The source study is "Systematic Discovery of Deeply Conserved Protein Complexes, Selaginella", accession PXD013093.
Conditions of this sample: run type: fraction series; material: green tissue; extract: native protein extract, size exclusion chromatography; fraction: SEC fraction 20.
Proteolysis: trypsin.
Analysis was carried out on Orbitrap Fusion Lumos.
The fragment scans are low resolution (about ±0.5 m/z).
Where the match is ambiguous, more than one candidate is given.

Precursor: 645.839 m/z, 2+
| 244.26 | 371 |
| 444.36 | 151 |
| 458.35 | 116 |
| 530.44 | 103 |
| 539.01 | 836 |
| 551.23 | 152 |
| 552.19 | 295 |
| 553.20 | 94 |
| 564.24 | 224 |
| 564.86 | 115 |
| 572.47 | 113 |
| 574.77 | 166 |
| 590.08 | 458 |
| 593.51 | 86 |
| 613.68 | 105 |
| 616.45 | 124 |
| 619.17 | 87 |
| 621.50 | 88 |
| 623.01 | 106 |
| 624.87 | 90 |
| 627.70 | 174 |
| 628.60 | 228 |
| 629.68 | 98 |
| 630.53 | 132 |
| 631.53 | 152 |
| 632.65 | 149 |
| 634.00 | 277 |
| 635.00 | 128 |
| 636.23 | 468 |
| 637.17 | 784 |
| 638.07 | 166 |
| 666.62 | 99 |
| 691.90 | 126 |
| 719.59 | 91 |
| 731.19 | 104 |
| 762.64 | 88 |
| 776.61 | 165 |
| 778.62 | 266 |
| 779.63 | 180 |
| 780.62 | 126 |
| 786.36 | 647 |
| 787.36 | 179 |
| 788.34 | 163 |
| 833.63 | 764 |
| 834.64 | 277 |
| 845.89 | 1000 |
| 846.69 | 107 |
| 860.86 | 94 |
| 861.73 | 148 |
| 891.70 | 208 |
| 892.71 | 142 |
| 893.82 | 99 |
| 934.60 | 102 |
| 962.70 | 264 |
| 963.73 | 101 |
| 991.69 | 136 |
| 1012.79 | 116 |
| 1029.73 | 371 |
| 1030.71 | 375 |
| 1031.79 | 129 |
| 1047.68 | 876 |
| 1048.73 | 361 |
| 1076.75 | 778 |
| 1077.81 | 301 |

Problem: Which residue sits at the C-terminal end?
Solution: K (lysine).

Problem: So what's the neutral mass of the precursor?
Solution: In daltons, 1289.663, from (m/z − 1.00728) × 2.

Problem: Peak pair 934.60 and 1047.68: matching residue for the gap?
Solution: Gap 113.08: leucine or isoleucine (L/I), residue mass 113.08.

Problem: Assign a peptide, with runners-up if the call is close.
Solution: TLNEGGFQSIPK
Estimated probability: 99%

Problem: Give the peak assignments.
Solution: 244.26 y2; 444.36 y4; 458.35 b4; 539.01 y10^2; 572.47 y5 or b6; 637.17 prec-H2O^2; 719.59 y6 or b7; 776.61 y7; 833.63 y8; 834.64 y8 iso1; 934.60 b9; 962.70 y9; 963.73 y9 iso1; 1029.73 b10-H2O; 1047.68 b10; 1048.73 b10 iso1; 1076.75 y10; 1077.81 y10 iso1

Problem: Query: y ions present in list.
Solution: y2, y4, y7, y8, y9 and y10.